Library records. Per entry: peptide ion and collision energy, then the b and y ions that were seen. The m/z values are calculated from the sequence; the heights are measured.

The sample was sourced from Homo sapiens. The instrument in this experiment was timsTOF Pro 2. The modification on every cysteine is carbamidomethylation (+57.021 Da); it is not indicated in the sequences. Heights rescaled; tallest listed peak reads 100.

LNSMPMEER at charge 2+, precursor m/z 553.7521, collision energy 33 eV
(993.413, 18)(y8) (879.370, 22)(y7) (792.338, 5)(y6) (661.297, 100)(y5) (564.245, 23)(y4)
(543.260, 4)(b5) (446.207, 27)(b4) (433.204, 22)(y3) (315.166, 24)(b3) (304.162, 15)(y2)

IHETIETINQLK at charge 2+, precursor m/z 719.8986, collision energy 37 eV
(1188.647, 27)(y10) (1179.600, 20)(b10) (1059.604, 62)(y9) (958.557, 48)(y8) (937.499, 7)(b8)
(824.415, 31)(b7) (716.430, 64)(y6) (615.382, 20)(y5) (481.241, 49)(b4) (380.193, 42)(b3)
(251.150, 100)(b2)

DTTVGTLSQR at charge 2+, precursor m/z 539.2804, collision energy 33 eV
(903.442, 3)(b9) (861.479, 24)(y8) (760.431, 21)(y7) (661.363, 100)(y6) (604.341, 14)(y5)
(503.294, 23)(y4) (390.210, 9)(y3) (318.130, 7)(b3) (217.082, 7)(b2)

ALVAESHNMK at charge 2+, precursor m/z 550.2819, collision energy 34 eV
(915.435, 72)(y8) (822.410, 39)(b8) (816.367, 100)(y7) (745.330, 53)(y6) (616.287, 78)(y5)
(529.255, 41)(y4) (392.196, 30)(y3) (284.197, 72)(b3)

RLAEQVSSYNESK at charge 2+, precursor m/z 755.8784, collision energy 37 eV
(1277.612, 52)(b11) (1148.569, 92)(b10) (1034.526, 76)(b9) (871.463, 74)(b8) (814.358, 77)(y7)
(784.431, 64)(b7) (697.399, 82)(b6) (640.294, 67)(y5) (598.331, 67)(b5) (363.187, 100)(y3)

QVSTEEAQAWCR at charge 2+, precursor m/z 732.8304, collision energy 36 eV
(1237.527, 54)(y10) (1150.495, 50)(y9) (1049.447, 38)(y8) (920.404, 47)(y7) (873.395, 33)(b8)
(791.362, 45)(y6) (720.325, 28)(y5) (592.266, 56)(y4) (545.257, 46)(b5) (521.229, 93)(y3)
(335.150, 100)(y2) (315.166, 58)(b3)

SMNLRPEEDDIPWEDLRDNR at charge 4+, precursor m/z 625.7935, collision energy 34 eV
(1300.584, 31)(b11) (1187.500, 31)(b10) (1084.522, 35)(y17++) (1072.473, 47)(b9) (957.446, 36)(b8)
(949.929, 37)(y15++) (917.444, 28)(y7) (901.403, 37)(y14++) (836.882, 67)(y13++) (828.403, 9)(b7)
(788.401, 32)(y6) (772.360, 50)(y12++) (714.847, 34)(y11++) (673.374, 6)(y5) (657.333, 95)(y10++)
(602.308, 47)(b5) (600.791, 100)(y9++) (594.253, 61)(b10++) (560.290, 60)(y4) (552.265, 18)(y8++)
(459.225, 50)(y7++) (404.189, 38)(y3) (337.191, 78)(y5++) (333.123, 47)(b3) (289.162, 57)(y2)

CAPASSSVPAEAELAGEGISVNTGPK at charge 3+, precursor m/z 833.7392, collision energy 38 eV
(1442.749, 24)(y15) (1370.626, 32)(b14) (1257.542, 50)(b13) (1129.585, 14)(y12) (1128.499, 34)(b12)
(1058.548, 44)(y11) (1050.526, 17)(y22++) (1001.526, 27)(y10) (872.484, 29)(y9) (870.444, 40)(y18++)
(815.462, 39)(y8) (760.329, 100)(b8) (702.378, 40)(y7) (661.261, 51)(b7) (615.346, 33)(y6)
(574.229, 53)(b6) (402.235, 33)(y4)

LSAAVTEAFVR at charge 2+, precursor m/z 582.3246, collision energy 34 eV
(1050.558, 15)(y10) (963.526, 43)(y9) (892.489, 47)(y8) (821.452, 25)(y7) (743.393, 30)(b8)
(722.383, 100)(y6) (621.336, 43)(y5) (492.293, 38)(y4) (421.256, 23)(y3) (343.198, 28)(b4)
(272.160, 23)(b3)